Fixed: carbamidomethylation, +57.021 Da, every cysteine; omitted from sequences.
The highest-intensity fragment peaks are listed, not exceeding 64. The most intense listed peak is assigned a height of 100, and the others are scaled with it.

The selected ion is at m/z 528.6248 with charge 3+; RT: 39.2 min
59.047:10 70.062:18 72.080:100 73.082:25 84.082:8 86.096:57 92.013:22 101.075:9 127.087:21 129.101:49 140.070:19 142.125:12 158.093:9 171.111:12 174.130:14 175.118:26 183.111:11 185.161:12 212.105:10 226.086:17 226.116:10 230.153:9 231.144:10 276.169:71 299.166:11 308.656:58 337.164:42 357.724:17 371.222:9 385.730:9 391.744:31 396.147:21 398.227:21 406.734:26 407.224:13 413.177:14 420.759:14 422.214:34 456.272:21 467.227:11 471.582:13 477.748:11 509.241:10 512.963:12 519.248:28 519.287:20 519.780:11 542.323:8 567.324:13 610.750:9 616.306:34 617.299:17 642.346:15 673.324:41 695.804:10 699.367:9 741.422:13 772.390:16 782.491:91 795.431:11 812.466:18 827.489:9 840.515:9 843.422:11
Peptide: [+43.0058]-LNSGKVVAVGPGATDR
ID confidence: 0.20
Not ruled out: LNSGK[+43.0058]VVAVGPGATDR (confidence 0.15); something else (confidence 0.65)
Localization is not certain.
Neutral mass: 1582.853 Da
Fragment assignments (top candidate):
imm(V) 72.080
y6 2+ 308.656
imm(L/I) 86.096
a1 129.101
y7 2+ 337.164
y7 673.324
y9 2+ 422.214
y6 616.306
y5 519.248
b8 2+ 406.734
y1 175.118
b9 2+ 456.272
b8-NH3 2+ 398.227
imm(P) 70.062
b8 812.466
y8 772.390
b6 642.346
b7 741.422
internal VA 171.111
y9 843.422
b8-NH3 795.431
internal PGA 226.116
y1-NH3 158.093
b7 2+ 371.222
imm(K-NH3) 84.082

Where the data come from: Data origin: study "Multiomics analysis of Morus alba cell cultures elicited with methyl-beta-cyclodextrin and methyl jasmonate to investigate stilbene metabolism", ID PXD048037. The sample was taken from Morus alba. The proteins had been digested by trypsin. Mass spectrometer 6550 iFunnel Q-TOF LC/MS, fragmentation CID.